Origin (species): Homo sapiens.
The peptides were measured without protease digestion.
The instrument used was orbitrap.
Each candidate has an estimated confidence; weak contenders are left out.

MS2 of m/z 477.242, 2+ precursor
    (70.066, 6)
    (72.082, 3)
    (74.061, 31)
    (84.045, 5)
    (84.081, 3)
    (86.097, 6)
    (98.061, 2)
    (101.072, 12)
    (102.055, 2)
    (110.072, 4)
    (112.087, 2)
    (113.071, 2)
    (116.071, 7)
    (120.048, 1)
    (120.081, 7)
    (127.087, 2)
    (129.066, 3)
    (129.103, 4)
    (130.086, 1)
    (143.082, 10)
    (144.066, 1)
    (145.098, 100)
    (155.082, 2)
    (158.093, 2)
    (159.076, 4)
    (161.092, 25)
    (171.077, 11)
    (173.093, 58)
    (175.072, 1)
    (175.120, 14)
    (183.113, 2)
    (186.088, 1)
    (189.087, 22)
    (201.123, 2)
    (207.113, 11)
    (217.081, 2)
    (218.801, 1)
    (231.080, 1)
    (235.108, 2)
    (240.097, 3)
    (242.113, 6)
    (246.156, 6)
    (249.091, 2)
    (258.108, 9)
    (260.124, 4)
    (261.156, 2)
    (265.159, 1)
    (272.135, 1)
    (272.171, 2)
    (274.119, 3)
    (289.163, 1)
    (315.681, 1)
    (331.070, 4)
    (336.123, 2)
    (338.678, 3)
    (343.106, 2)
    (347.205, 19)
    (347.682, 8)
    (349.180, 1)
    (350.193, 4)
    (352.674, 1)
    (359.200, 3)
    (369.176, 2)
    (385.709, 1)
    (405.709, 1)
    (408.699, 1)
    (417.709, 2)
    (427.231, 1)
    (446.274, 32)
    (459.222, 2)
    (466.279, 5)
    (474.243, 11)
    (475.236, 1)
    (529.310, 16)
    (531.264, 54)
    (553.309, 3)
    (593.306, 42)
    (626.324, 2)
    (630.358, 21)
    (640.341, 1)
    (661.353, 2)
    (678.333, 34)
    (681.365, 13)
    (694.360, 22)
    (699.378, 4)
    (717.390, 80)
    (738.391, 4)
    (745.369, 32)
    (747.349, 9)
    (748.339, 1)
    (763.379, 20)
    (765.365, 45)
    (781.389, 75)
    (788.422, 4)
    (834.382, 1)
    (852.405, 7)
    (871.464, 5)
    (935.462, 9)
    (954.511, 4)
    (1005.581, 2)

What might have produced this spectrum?
1) TASTM[+15.9949]VTAR | 0.99

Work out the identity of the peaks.
y(1)+ at 175.120, y(2)+ at 246.156, y(3)+ at 347.205, y(4)+ at 446.274, y(5)+ at 593.306, y(6)+ at 694.360, y(6)++ at 347.682, y(7)+ at 781.389, b(2)+ at 173.093, b(3)+ at 260.124, y(1)-NH3+ at 158.093, y(5)-CH4SO+ at 529.310, y(6)-CH4SO+ at 630.358, y(6)-CH4SO++ at 315.681, y(6)-H2O++ at 338.678, y(7)-CH4SO+ at 717.390, y(7)-H2O+ at 763.379, y(8)-H2O++ at 417.709, b(2)-H2O+ at 155.082, b(3)-H2O+ at 242.113, a(1)+ at 74.061, a(2)+ at 145.098, internal-AS at 159.076, internal-ST-CO at 161.092, internal-ST-H2O at 171.077, internal-VT-H2O at 183.113, internal-ST at 189.087, internal-VT at 201.123, internal-TM[+15.9949]-H2O at 231.080, internal-TM[+15.9949] at 249.091, internal-STM[+15.9949] at 336.123, Imm-V at 72.082, Imm-R-NH3 at 112.087

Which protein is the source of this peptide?
Cyclic AMP-dependent transcription factor ATF-7 (ATF7, P17544), residues 281 to 289.

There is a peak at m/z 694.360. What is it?
The peak at m/z 694.360 is the ion y(6)+, which here means the last 6 residues (TMVTAR), charge 1+.

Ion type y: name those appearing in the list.
y1, y2, y3, y4, y5, y6 and y7.

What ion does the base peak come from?
m/z 145.098 is identified as a(2)+, representing the first 2 residues (TA), charge 1+, minus CO.